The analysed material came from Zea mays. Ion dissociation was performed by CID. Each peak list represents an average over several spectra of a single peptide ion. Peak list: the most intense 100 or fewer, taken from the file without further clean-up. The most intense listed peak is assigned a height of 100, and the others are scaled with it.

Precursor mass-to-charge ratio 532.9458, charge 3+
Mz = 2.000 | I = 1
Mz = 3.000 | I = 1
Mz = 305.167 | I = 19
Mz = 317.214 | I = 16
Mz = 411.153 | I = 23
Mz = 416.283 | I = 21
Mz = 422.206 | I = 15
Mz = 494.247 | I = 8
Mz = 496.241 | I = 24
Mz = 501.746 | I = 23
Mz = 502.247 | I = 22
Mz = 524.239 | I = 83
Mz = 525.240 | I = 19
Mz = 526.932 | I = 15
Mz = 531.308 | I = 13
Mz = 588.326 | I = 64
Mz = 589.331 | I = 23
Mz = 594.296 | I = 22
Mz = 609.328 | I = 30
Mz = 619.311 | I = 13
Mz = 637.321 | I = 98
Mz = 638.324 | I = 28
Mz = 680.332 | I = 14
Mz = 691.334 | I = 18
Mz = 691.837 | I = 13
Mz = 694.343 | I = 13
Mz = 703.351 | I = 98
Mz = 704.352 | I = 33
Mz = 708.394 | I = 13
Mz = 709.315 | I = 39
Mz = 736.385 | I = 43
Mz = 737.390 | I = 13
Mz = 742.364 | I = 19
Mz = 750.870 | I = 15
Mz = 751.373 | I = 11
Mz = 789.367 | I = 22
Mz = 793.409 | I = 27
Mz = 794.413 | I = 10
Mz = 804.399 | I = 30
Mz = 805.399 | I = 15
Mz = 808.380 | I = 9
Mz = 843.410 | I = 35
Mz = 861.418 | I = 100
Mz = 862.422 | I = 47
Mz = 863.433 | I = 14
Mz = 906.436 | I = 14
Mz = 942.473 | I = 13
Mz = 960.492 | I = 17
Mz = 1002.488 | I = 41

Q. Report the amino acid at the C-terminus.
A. Lysine [K].

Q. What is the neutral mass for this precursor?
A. The neutral mass is 1595.816 Da, from (m/z − 1.00728) × 3.

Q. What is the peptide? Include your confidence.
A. LGSHEIVGTDGDVGIK
Posterior probability: 99%

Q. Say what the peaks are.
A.
317.214 → y3
416.283 → y4
531.308 → y5
588.326 → y6
703.351 → y7
804.399 → y8
861.418 → y9
960.492 → y10
742.364 → y15++
524.239 → b5
637.321 → b6
736.385 → b7
793.409 → b8
843.410 → y9-H2O
422.206 → y9-H2O++
942.473 → y10-H2O
619.311 → b6-H2O
496.241 → b10-H2O++
609.328 → a6
708.394 → a7
526.932 → p-H2O+++
411.153 → GSHE internal
525.240 → b5 isotope
589.331 → y6 isotope
638.324 → b6 isotope
704.352 → y7 isotope
737.390 → b7 isotope
794.413 → b8 isotope
805.399 → y8 isotope
862.422 → y9 isotope
863.433 → y9 2nd isotope

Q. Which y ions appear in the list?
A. y3, y4, y5, y6, y7, y8, y9, y10 and y15.

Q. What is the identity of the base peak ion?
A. mz=861.418; ion=y9; description=the last 9 residues (GTDGDVGIK), charge 1+

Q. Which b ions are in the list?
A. b5, b6, b7 and b8.